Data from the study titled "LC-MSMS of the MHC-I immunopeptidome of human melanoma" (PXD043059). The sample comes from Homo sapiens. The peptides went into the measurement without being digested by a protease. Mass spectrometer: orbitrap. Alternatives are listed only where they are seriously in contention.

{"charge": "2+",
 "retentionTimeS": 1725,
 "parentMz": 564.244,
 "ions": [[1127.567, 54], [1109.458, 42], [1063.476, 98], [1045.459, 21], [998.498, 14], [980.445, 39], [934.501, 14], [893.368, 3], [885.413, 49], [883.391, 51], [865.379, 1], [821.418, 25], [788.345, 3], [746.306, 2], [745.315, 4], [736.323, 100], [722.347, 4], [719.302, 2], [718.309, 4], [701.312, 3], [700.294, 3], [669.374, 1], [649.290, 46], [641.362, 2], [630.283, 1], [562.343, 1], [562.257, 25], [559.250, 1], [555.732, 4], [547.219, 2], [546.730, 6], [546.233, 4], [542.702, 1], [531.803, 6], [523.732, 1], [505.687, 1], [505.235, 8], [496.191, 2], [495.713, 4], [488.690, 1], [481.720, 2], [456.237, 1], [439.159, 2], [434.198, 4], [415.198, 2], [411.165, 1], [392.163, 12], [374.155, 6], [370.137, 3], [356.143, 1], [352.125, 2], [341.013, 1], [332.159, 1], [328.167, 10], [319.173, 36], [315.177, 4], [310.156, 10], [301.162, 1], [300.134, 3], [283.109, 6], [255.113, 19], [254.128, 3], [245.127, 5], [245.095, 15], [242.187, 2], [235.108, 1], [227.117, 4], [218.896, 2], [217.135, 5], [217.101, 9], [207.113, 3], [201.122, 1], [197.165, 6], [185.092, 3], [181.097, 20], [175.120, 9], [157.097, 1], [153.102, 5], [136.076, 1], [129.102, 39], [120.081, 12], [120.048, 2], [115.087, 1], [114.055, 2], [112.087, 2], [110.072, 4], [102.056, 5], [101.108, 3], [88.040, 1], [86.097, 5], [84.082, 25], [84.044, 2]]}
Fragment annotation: [(88.040, "imm D"), (112.087, "imm R-NH3"), (120.048, "a1"), (120.081, "imm F"), (175.120, "y1"), (181.097, "b2-CH4SO"), (217.101, "a2"), (245.095, "b2"), (245.127, "y2-NH3"), (301.162, "y3-H2O"), (319.173, "y3"), (328.167, "b3-CH4SO"), (332.159, "int(PFS)"), (374.155, "b3-H2O"), (392.163, "b3"), (415.198, "b4-CH4SO"), (434.198, "y4"), (481.720, "y10-H2O²⁺"), (505.235, "y5"), (555.732, "parent-NH3²⁺"), (559.250, "b6-CH4SO"), (562.257, "y6"), (649.290, "y7"), (718.309, "y8-H2O"), (719.302, "y8-NH3"), (736.323, "y8"), (745.315, "b8-CH4SO"), (865.379, "y9-H2O"), (883.391, "y9"), (980.445, "y10")]
Suggested sequence: M[+15.9949]PFSSGADGSR
Match confidence: confident, 99%
Chemical formula: C45H70N14O18S; Monoisotopic mass: 1126.4713 Da; Matched intensity: 44%; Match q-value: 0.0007; Species: Homo sapiens; Order not fixed by the main ion series: G9-S10